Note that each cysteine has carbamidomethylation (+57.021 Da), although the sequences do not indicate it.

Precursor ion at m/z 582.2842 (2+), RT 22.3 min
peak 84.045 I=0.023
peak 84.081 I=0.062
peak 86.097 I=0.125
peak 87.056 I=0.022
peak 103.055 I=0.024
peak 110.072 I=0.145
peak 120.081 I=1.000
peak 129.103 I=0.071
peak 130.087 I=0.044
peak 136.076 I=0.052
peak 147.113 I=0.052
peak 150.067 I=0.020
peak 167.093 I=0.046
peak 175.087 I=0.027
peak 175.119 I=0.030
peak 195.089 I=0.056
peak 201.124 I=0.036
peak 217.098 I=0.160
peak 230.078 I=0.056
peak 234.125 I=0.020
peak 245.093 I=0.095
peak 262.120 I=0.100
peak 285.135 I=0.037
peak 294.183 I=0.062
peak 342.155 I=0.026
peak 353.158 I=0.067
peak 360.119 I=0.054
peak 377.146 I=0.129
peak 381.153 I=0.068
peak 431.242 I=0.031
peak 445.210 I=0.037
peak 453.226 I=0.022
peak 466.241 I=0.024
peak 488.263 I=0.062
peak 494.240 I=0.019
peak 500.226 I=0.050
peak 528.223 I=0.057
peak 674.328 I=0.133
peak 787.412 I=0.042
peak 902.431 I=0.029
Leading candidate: FNDLGEGHFK (confidence 0.99)
PTMs: none; Calculated mass: 1162.5407 Da; Precursor error: +11.3 ppm; Bond coverage: 7 of 9; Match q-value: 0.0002; Species: Cavia porcellus; Residues the ladder does not order: F1-N2, G5-E6
Ion assignments: 84.05: imm(E-H2O), 84.08: imm(K-NH3), 86.10: imm(L/I), 87.06: imm(N), 110.07: imm(H), 120.08: imm(F), 129.10: y1-H2O, 130.09: y1-NH3, 147.11: y1, 167.09: int. GH-CO, 195.09: int. GH, 230.08: int. ND, 234.13: a2, 245.09: b2-NH3, 262.12: b2, 285.14: int. HF, 294.18: y2, 342.16: int. GHF, 360.12: b3-NH3, 377.15: b3, 381.15: int. GEGH, 431.24: y3, 488.26: y4, 500.23: b9-H2O(2+), 674.33: y6, 787.41: y7, 902.43: y8

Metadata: Species listed for the study: Rattus norvegicus and Cavia porcellus. Sample conditions: run type: fraction series; material: cochlea (whole tissue); health: healthy; extract: SDS-PAGE in-gel trypsin digest; fraction: gel slice 4. The proteins had been digested by trypsin. Measured on Q Exactive (HCD).